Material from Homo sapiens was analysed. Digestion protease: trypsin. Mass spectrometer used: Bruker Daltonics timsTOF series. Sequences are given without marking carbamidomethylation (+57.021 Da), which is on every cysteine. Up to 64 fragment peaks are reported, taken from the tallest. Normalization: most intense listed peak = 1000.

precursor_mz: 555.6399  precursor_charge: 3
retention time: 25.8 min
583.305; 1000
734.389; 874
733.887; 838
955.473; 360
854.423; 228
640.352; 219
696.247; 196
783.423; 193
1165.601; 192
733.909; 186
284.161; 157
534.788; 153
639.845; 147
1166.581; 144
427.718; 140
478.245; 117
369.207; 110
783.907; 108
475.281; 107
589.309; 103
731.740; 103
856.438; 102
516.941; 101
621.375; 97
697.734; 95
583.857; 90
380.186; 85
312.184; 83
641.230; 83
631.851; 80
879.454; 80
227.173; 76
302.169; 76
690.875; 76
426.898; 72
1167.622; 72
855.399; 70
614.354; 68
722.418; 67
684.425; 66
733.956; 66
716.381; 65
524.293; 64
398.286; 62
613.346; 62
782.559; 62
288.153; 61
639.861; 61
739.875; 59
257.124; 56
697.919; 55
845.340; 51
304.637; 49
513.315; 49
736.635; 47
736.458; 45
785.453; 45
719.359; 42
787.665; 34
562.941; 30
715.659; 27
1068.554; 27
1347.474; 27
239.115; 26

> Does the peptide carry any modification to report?
Nope.

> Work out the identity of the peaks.
239.115 is internal-TH, 284.161 is internal-STL-H2O, 288.153 is internal-VST, 302.169 is internal-STL, 369.207 is b4-H2O, 427.718 is y6^2, 478.245 is y7^2, 534.788 is y8^2, 583.305 is y9^2, 589.309 is y4, 639.845 is y10^2, 640.352 is y10^2 isotope, 733.887 is y12^2, 734.389 is y12^2 isotope, 783.423 is y13^2, 854.423 is y6, 955.473 is y7, 1068.554 is y8, 1165.601 is y9

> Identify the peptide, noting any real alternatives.
  VVSTLPITHQDWLR (confidence 99%)

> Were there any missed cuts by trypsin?
None were missed.

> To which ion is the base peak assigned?
Peak at m/z 583.305, assigned y9^2: the last 9 residues (PITHQDWLR), charge 2+.

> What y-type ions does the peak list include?
y4, y6, y7, y8, y9, y10, y12 and y13.